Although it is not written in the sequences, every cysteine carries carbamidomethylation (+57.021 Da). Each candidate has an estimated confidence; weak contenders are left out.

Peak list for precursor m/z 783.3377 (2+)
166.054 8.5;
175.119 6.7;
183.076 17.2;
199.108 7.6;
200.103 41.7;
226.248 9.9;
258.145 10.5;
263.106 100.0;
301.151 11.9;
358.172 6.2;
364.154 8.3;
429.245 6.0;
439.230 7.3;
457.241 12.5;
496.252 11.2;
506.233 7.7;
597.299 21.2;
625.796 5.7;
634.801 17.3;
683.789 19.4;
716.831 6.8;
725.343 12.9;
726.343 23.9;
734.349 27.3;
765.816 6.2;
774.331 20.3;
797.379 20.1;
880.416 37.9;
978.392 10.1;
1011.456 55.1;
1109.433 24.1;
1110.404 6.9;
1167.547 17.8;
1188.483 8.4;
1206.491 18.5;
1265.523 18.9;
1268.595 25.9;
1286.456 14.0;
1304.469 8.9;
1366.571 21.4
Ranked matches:
1. AQTGVMT(+79.97)AETGTYR, probability 99%
Mass error: +1.0 ppm
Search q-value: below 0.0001
Precursor neutral mass: 1564.661 Da
Residues whose order the peaks leave open: A1-Q2, T12-Y13
Peaks accounted for:
mz,ion
175.12,y1
183.08,b2-NH3
200.10,b2
258.15,int TGV
301.15,b3
358.17,b4
429.25,a5
439.23,y3
457.24,b5
496.25,y4
506.23,y9-H3PO4^2
597.30,y5
634.80,y12-H3PO4^2
683.79,y12^2
726.34,y6
734.35,prec-H3PO4^2
774.33,prec-H2O^2
797.38,y7
880.42,y8-H3PO4
978.39,y8
1011.46,y9-H3PO4
1109.43,y9
1167.55,y11-H3PO4
1265.52,y11
1268.60,y12-H3PO4
1366.57,y12

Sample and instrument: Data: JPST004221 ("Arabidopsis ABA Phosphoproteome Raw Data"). The sample derives from Arabidopsis thaliana. Sample conditions: strain: Col-0; genotype: wild type; material: shoot; treatment: abscisic acid (ABA); dose: 50 µM; time: 90 min; extract: phosphopeptide enrichment (HAMMOC). The sample was digested using trypsin. Spectra were recorded on Q Exactive using HCD fragmentation.